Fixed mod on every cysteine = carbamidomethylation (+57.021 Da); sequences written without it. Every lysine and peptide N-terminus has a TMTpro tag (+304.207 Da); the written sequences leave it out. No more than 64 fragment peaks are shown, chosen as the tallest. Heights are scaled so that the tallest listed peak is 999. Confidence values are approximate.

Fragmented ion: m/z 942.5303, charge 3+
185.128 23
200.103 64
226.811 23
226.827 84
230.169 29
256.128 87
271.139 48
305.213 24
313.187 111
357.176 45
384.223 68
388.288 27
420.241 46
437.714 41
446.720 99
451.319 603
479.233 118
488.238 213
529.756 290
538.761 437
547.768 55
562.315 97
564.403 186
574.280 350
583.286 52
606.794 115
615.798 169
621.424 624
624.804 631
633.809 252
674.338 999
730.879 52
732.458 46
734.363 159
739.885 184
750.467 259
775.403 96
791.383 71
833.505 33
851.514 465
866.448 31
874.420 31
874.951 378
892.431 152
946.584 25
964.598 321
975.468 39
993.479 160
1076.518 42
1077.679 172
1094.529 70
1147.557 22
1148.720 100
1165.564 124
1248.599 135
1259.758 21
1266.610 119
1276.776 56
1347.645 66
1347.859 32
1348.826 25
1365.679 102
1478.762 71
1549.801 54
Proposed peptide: DAAGDGTTTATVLAQAIITEGLK [99%]
Modified residues: only the fixed ones | Calculated mass: 2824.5679 Da | Explained intensity: 49% | Backbone bonds with an ion: 20 of 22 | Measured neutral mass: 2824.569 Da | Termini: one end was not made by the enzyme
Annotated peaks:
| m/z | ion |
|---|---|
| 451.319 | y1 |
| 564.403 | y2 |
| 621.424 | y3 |
| 750.467 | y4 |
| 851.514 | y5 |
| 964.598 | y6 |
| 1077.679 | y7 |
| 1148.720 | y8 |
| 1276.776 | y9 |
| 420.241 | b1 |
| 562.315 | b3 |
| 734.363 | b5 |
| 791.383 | b6 |
| 892.431 | b7 |
| 993.479 | b8 |
| 1094.529 | b9 |
| 1165.564 | b10 |
| 1266.610 | b11 |
| 1365.679 | b12 |
| 1478.762 | b13 |
| 1549.801 | b14 |
| 732.458 | y4-H2O |
| 833.505 | y5-H2O |
| 946.584 | y6-H2O |
| 1259.758 | y9-NH3 |
| 874.420 | b7-H2O |
| 975.468 | b8-H2O |
| 1076.518 | b9-H2O |
| 1147.557 | b10-H2O |
| 1248.599 | b11-H2O |
| 185.128 | LA internal |
| 200.103 | AQ internal |
| 271.139 | AQA internal |
| 313.187 | LAQ internal |
| 384.223 | LAQA internal |
| 305.213 | tag ion |

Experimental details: Proteins were digested with trypsin. Which instrument? Orbitrap Fusion Lumos.